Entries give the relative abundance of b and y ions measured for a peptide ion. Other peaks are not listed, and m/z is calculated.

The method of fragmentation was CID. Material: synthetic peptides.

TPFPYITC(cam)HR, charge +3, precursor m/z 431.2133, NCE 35
• 156.593 (1%) [y2^2]
• 175.119 (6%) [y1]
• 199.108 (19%) [b2]
• 236.608 (4%) [y3^2]
• 287.132 (15%) [y4^2]
• 312.178 (8%) [y2]
• 343.674 (5%) [y5^2]
• 346.176 (14%) [b3]
• 425.205 (86%) [y6^2]
• 443.229 (2%) [b4]
• 472.209 (20%) [y3]
• 473.732 (74%) [y7^2]
• 547.266 (100%) [y8^2]
• 559.260 (11%) [b9^2]
• 573.256 (29%) [y4]
• 595.792 (63%) [y9^2]
• 606.292 (19%) [b5]
• 686.340 (6%) [y5]
• 719.376 (11%) [b6]
• 820.424 (1%) [b7]
• 849.404 (1%) [y6]
• 946.456 (2%) [y7]
• 980.455 (1%) [b8]

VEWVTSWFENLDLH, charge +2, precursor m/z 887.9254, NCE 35
• 269.161 (3%) [y2]
• 384.188 (9%) [y3]
• 415.198 (14%) [b3]
• 444.217 (1%) [y7^2]
• 497.272 (7%) [y4]
• 514.266 (16%) [b4]
• 537.256 (1%) [y8^2]
• 580.772 (2%) [y9^2]
• 611.315 (18%) [y5]
• 615.314 (11%) [b5]
• 631.296 (3%) [y10^2]
• 680.830 (3%) [y11^2]
• 702.346 (12%) [b6]
• 740.357 (29%) [y6]
• 773.870 (80%) [y12^2]
• 838.391 (6%) [y13^2]
• 887.426 (1%) [y7]
• 1035.493 (10%) [b8]
• 1073.505 (100%) [y8]
• 1160.537 (57%) [y9]
• 1164.536 (8%) [b9]
• 1261.585 (64%) [y10]
• 1278.579 (7%) [b10]
• 1360.653 (17%) [y11]
• 1391.663 (9%) [b11]
• 1506.690 (3%) [b12]
• 1546.733 (3%) [y12]
• 1619.774 (4%) [b13]
• 1675.775 (1%) [y13]

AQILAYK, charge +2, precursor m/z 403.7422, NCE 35
• 147.113 (2%) [y1]
• 200.103 (44%) [b2]
• 304.194 (1%) [y5^2]
• 310.176 (4%) [y2]
• 313.187 (14%) [b3]
• 368.224 (6%) [y6^2]
• 381.213 (9%) [y3]
• 426.271 (3%) [b4]
• 494.297 (30%) [y4]
• 497.308 (2%) [b5]
• 607.381 (100%) [y5]
• 660.372 (4%) [b6]
• 735.440 (1%) [y6]

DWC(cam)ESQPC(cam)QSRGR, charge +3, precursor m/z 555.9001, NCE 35
• 175.119 (1%) [y1]
• 194.624 (1%) [y3^2]
• 232.140 (1%) [y2]
• 238.140 (1%) [y4^2]
• 302.114 (10%) [b2]
• 302.170 (10%) [y5^2]
• 382.185 (1%) [y6^2]
• 430.711 (15%) [y7^2]
• 462.144 (6%) [b3]
• 475.274 (1%) [y4]
• 494.741 (5%) [y8^2]
• 538.257 (13%) [y9^2]
• 591.187 (2%) [b4]
• 602.778 (24%) [y10^2]
• 603.332 (16%) [y5]
• 678.219 (1%) [b5]
• 682.793 (100%) [y11^2]
• 746.291 (1%) [b12^2]
• 763.363 (1%) [y6]
• 775.833 (1%) [y12^2]
• 806.277 (1%) [b6]
• 860.416 (1%) [y7]
• 903.330 (1%) [b7]
• 988.474 (1%) [y8]
• 1063.361 (1%) [b8]
• 1191.419 (1%) [b9]
• 1278.451 (1%) [b10]

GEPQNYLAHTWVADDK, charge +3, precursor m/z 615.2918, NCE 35
• 187.071 (43%) [b2]
• 189.087 (1%) [y3^2]
• 224.606 (2%) [y4^2]
• 262.140 (56%) [y2]
• 274.140 (4%) [y5^2]
• 284.124 (7%) [b3]
• 367.179 (3%) [y6^2]
• 377.167 (3%) [y3]
• 412.183 (9%) [b4]
• 417.703 (13%) [y7^2]
• 448.204 (20%) [y4]
• 486.233 (29%) [y8^2]
• 526.226 (9%) [b5]
• 556.262 (26%) [b10^2]
• 578.293 (67%) [y10^2]
• 649.302 (48%) [b11^2]
• 659.825 (32%) [y11^2]
• 689.289 (46%) [b6]
• 698.836 (100%) [b12^2]
• 716.846 (63%) [y12^2]
• 733.352 (29%) [y6]
• 734.354 (19%) [b13^2]
• 780.876 (47%) [y13^2]
• 791.868 (76%) [b14^2]
• 802.373 (25%) [b7]
• 834.399 (8%) [y7]
• 849.381 (10%) [b15^2]
• 873.410 (19%) [b8]
• 893.923 (3%) [y15^2]
• 971.458 (5%) [y8]
• 1010.469 (1%) [b9]
• 1042.495 (2%) [y9]
• 1111.517 (1%) [b10]
• 1318.643 (1%) [y11]
• 1396.664 (1%) [b12]

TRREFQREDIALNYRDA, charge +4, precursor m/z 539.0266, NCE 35
• 181.095 (1%) [y3^2]
• 205.082 (2%) [y2]
• 207.632 (5%) [b3^2]
• 258.156 (11%) [b2]
• 262.627 (1%) [y4^2]
• 272.154 (10%) [b4^2]
• 319.648 (3%) [y5^2]
• 325.514 (6%) [b7^3]
• 345.688 (3%) [b5^2]
• 361.183 (6%) [y3]
• 368.528 (30%) [b8^3]
• 376.190 (4%) [y6^2]
• 409.717 (4%) [b6^2]
• 411.709 (1%) [y7^2]
• 414.257 (3%) [b3]
• 444.565 (36%) [b10^3]
• 445.893 (2%) [y11^3]
• 488.579 (49%) [y12^3]
• 505.939 (47%) [b12^3]
• 524.246 (33%) [y4]
• 525.764 (10%) [y9^2]
• 537.602 (1%) [y13^3]
• 552.289 (6%) [b8^2]
• 580.616 (6%) [y14^3]
• 590.286 (2%) [y10^2]
• 598.308 (16%) [b14^3]
• 609.802 (10%) [b9^2]
• 632.650 (10%) [y15^3]
• 638.289 (75%) [y5]
• 650.342 (8%) [b15^3]
• 666.344 (7%) [b10^2]
• 684.684 (9%) [y16^3]
• 688.684 (21%) [b16^3]
• 690.368 (7%) [b5]
• 701.863 (14%) [b11^2]
• 732.365 (3%) [y12^2]
• 751.373 (37%) [y6]
• 758.405 (9%) [b12^2]
• 805.900 (11%) [y13^2]
• 815.426 (12%) [b13^2]
• 818.427 (2%) [b6]
• 822.410 (24%) [y7]
• 870.421 (4%) [y14^2]
• 896.958 (1%) [b14^2]
• 935.495 (100%) [y8]
• 948.472 (1%) [y15^2]
• 974.528 (1%) [b7]
• 1032.522 (1%) [b16^2]
• 1050.521 (2%) [y9]
• 1103.570 (1%) [b8]
• 1179.564 (1%) [y10]